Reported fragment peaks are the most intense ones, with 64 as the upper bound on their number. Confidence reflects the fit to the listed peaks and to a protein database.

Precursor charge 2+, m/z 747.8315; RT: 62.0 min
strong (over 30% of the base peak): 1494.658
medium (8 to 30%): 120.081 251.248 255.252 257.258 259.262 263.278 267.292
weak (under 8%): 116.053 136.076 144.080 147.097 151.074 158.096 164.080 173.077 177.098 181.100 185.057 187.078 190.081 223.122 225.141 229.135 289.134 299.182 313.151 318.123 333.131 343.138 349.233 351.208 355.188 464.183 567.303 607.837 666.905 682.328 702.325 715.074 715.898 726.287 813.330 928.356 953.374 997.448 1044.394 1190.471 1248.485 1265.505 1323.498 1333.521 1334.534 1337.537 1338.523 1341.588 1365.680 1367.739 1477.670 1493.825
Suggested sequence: [TMTpro]-FDDSGNGYC[Carbamidomethyl]R
Probability: 0.70
Lower-ranked matches: none of these - 0.30
Precursor neutral mass: 1493.648 Da
Fragment ions: 120.081 is Imm-F, 136.076 is Imm-Y, 318.123 is y2-NH3, 567.303 is b2, 682.328 is b3, 726.287 is y6, 813.330 is y7, 928.356 is y8, 997.448 is b7

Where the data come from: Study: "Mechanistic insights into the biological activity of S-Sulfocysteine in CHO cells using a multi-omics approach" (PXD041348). The sample analysed here came from Cricetulus griseus. Recorded for this sample: run type: fraction series; strain: CHO-K1 GS; material: cells; extract: tryptic peptides, high pH reversed-phase fraction; fraction: fraction 2. Digestion was done with trypsin. These spectra were measured on timsTOF Pro.